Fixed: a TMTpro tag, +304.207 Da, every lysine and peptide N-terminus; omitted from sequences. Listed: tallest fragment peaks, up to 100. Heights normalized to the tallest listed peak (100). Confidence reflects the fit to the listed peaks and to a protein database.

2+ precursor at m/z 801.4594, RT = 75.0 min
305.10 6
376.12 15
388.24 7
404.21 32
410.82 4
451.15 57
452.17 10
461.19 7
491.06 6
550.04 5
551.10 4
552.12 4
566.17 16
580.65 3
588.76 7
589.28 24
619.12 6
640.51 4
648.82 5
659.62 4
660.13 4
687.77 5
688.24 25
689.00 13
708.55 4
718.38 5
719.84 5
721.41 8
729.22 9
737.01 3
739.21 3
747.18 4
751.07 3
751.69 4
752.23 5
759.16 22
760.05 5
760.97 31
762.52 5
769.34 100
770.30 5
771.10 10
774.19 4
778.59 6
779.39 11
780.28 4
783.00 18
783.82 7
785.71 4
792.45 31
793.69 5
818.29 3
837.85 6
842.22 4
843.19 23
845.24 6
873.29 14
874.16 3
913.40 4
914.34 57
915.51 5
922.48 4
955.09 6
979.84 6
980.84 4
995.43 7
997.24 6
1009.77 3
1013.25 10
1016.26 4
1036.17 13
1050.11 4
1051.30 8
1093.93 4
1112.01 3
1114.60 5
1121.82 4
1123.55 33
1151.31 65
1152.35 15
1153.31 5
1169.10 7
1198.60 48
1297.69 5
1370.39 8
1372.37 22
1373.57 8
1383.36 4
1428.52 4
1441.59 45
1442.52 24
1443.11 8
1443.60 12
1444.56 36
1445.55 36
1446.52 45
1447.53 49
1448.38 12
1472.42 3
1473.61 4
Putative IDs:
1. VGQVANYDK: high, 99%
Modified residues: only the fixed ones
Calculated mass: 1600.9070 Da
Precursor error: -1.7 ppm
Intensity explained: 39%
Observed mass: 1600.904 Da
Order taken from the database: none
Assignments: b8 = 1151.31, y1 = 451.15, y5 = 914.34, y8 = 1198.60, b1 = 404.21, prec-H2O(2+) = 792.45, b4 = 688.24, b3 = 589.28, y4 = 843.19, b5 = 759.16, y2 = 566.17, b8 isotope = 1152.35, a1 = 376.12, b6 = 873.29, b7 = 1036.17, y1 isotope = 452.17, y6 = 1013.25, y3 = 729.22, b2 = 461.19, y6-H2O = 995.43, b5 isotope = 760.05, y5 isotope = 915.51, b6 isotope = 874.16

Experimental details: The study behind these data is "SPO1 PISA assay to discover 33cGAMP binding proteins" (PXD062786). This sample is of Bacillus phage SPO1 origin. The proteins underwent trypsin digestion. The peptide ions were fragmented by CID; the mass spectrometer was Orbitrap Eclipse. Fragment m/z values are accurate only to about 0.5.